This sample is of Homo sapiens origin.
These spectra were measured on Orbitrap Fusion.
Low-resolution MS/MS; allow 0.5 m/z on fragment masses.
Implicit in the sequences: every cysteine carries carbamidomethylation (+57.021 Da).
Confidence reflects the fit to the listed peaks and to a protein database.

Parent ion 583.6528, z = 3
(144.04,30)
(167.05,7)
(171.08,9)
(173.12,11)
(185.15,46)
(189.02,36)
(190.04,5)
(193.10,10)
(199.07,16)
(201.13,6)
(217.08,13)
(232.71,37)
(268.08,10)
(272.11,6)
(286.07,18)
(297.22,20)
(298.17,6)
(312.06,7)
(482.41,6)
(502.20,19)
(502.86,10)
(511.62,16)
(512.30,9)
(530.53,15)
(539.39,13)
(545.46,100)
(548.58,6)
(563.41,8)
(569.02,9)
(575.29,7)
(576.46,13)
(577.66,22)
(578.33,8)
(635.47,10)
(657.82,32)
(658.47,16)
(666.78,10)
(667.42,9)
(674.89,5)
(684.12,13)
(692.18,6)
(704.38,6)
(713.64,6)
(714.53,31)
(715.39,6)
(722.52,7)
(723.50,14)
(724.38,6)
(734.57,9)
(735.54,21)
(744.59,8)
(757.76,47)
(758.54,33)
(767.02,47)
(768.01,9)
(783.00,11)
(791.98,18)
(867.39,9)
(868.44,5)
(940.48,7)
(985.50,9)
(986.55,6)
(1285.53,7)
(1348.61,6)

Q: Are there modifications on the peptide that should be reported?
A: Yes. To report: a heavy SILAC label on R6, a heavy SILAC label on R13 and a heavy SILAC label on R14.

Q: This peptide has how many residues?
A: A total of 14 residues.

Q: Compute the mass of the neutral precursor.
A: The calculation (m/z − 1.00728) × 3 returns 1747.937 Da.

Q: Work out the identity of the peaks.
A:
mz,ion
167.05,y1-H2O
185.15,y1
189.02,a2
199.07,b2-H2O
217.08,b2
232.71,y3^2+
286.07,b3-H2O
297.22,y4^2+ or y7-H2O^3+
502.20,y8^2+
545.46,y13^3+
575.29,y4-H2O
576.46,y9-H2O^2+ or y4-NH3
577.66,p-H2O^3+
666.78,y10^2+
704.38,y5-H2O
714.53,y11-H2O^2+
722.52,y5
723.50,y11^2+
767.02,y12^2+
783.00,b13^2+
1285.53,b11

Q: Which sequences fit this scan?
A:
* DTSLYR[+10.0083]PALEELR[+10.0083]R[+10.0083] | 0.99